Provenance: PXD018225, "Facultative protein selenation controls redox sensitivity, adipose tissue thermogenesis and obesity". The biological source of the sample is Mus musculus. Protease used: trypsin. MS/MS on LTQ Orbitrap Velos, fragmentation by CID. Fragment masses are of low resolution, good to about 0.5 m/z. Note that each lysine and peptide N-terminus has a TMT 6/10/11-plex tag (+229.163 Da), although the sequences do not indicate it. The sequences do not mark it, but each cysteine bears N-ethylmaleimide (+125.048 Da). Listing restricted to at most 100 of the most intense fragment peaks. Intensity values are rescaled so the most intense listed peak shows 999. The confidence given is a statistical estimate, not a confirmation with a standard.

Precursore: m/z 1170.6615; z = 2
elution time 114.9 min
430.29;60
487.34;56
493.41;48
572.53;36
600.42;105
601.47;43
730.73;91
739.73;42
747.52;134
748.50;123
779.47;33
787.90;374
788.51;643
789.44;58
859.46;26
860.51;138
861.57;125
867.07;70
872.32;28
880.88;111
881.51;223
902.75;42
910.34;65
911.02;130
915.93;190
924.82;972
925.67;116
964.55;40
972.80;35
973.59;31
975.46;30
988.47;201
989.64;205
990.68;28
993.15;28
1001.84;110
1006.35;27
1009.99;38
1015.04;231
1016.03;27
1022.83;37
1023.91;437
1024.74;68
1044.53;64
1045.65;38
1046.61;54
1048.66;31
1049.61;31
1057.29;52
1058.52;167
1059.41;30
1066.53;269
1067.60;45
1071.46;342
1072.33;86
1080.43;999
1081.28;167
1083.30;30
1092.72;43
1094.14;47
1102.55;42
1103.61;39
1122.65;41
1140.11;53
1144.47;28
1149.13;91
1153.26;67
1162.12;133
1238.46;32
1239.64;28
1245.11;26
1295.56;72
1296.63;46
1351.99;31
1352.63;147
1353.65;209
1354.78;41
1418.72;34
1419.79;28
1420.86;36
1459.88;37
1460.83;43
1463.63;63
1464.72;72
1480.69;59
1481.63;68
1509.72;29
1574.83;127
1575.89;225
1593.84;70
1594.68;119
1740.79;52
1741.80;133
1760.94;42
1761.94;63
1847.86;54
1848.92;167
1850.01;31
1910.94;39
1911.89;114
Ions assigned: 1080.43 [b16++], 924.82 [b13++], 1023.91 [b15++], 787.90 [b11++], 1575.89 [y12-H2O+], 881.51 [y7+], 988.47 [b7+], 1352.63 [y10+], 860.51 [b6+], 747.52 [b5+], 1574.83 [b11+], 880.88 [b12++], 600.42 [b4+], 730.73 [b10++], 1295.56 [y9+], 1464.72 [y11-NH3+ isotope], 1593.84 [y12+], 1481.63 [y11+ isotope], 1463.63 [y11-NH3+], 430.29 [b2+], 1480.69 [y11+], 487.34 [b3+], 1847.86 [b13+], 1740.79 [y13+], 493.41 [y4+], 1296.63 [y9+ isotope], 601.47 [b4+ isotope], 1460.83 [b10+ isotope], 1102.55 [b9+], 1760.94 [b12+], 1910.94 [y15+], 1459.88 [b10+], 1238.46 [y8+], 1239.64 [y8+ isotope]
Hits:
1) TVGLFLQGGKDWSPTLY, 99%
Mods: only the fixed ones
Formula: C105[13C]8H172N22[15N]2O29
Error: +6.5 ppm
Backbone bonds with an ion: 14 of 16
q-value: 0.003
Protein match: Glycerol-3-phosphate dehydrogenase, mitochondrial (Gpd2, Q64521)
Position in protein: 464-480
Taxon: Mus musculus
Precursor neutral mass: 2339.308 Da